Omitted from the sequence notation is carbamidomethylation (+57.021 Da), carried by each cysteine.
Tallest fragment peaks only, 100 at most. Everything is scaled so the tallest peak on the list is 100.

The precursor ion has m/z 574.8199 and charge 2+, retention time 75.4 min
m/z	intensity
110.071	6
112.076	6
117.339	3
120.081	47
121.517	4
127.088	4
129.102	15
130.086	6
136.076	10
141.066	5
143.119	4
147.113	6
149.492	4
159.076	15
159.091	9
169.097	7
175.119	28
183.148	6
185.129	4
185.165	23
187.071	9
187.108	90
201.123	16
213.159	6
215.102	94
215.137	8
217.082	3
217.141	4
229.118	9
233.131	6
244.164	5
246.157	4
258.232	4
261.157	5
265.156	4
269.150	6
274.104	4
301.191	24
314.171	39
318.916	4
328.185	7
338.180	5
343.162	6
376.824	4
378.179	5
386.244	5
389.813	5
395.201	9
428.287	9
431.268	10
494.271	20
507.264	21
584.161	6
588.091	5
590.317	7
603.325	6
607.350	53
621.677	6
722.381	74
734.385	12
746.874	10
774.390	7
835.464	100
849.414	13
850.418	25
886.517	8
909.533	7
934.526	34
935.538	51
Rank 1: DVVIDIVGYR, secure
Modifications: none
Theoretical neutral mass: 1147.6237 Da
Mass error: +1.3 ppm
Share of listed intensity explained: 57%
Taxon: Drosophila melanogaster
Measured neutral mass: 1147.625 Da
Explained peaks: 175.119 = y1 | 338.180 = y2 | 395.201 = y3 | 494.271 = y4 | 607.350 = y5 | 722.381 = y6 | 835.464 = y7 | 934.526 = y8 | 215.102 = b2 | 314.171 = b3 | 378.179 = y3-NH3 | 187.108 = a2 | 185.165 = int(VI-CO) | 201.123 = int(ID-CO) | 213.159 = int(VI) | 229.118 = int(ID) | 328.185 = int(VID) | 136.076 = imm. Y

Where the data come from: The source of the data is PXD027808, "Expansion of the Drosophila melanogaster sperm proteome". Sample origin: Drosophila melanogaster. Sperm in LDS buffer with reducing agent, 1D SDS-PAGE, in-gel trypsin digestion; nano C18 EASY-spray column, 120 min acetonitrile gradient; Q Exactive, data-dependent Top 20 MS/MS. Sample details: strain: w1118; material: sperm from seminal vesicles; time: 7 days old; medium: cornmeal medium. Protein cleavage by trypsin. Measurements were performed with Q Exactive as the instrument.